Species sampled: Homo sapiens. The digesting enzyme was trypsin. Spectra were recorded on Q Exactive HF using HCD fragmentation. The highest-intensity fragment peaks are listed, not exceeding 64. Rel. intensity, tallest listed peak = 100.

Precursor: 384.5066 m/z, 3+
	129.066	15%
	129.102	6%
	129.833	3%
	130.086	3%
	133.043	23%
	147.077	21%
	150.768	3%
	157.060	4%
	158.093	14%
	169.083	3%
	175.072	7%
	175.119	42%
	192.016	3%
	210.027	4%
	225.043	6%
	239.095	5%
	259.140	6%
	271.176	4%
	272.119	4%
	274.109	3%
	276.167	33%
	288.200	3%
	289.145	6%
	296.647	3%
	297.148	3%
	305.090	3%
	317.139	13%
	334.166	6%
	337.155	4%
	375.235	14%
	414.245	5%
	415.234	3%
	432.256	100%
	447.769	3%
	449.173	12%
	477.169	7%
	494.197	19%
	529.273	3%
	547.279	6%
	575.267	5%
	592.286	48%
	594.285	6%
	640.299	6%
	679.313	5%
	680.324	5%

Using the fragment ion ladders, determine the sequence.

The neutral mass is 1150.498 Da for the 3+ precursor at m/z 384.5066.

Reading the y ions from the C-terminus, with water plus a proton (19.018) as the start:
y1 175.119: +156.101 = R
y2 276.167: +101.048 = T
y3 375.235: +99.068 = V
y4 432.256: +57.021 = G
y5 547.279: +115.023 = D
The last y ion falls 604.23 short of MH+, which corresponds to a gap of unknown composition

Beginning at a proton (1.007), read the b ions from the N-terminus:
b2 317.139: +316.132 = tentatively C(+57.02) + R, order unknown
b3 477.169: +160.030 = C(+57.02)

Given the precursor mass, the b ion at 477.169 and the y ion at 547.279 break bonds that are 128.06 apart: Q

Reading, N- to C-terminus: (316.132 Da)C[+57.0215]QDGVTR (unresolved stretches are given as masses).

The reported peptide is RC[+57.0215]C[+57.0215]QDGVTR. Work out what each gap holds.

Gap 316.132 -> RC[+57.0215] (316.132)
Peptide mass: 1150.497 Da (calculated).

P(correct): 99%
Peak identities: y4 (432.256), y1 (175.119), y2 (276.167), imm(C(cam)) (133.043), y1-NH3 (158.093), y3 (375.235), b2 (317.139), a3 (449.173), b3 (477.169), a2 (289.145), y5 (547.279), y2-NH3 (259.140), y4-H2O (414.245), y4-NH3 (415.234), y5-H2O (529.273)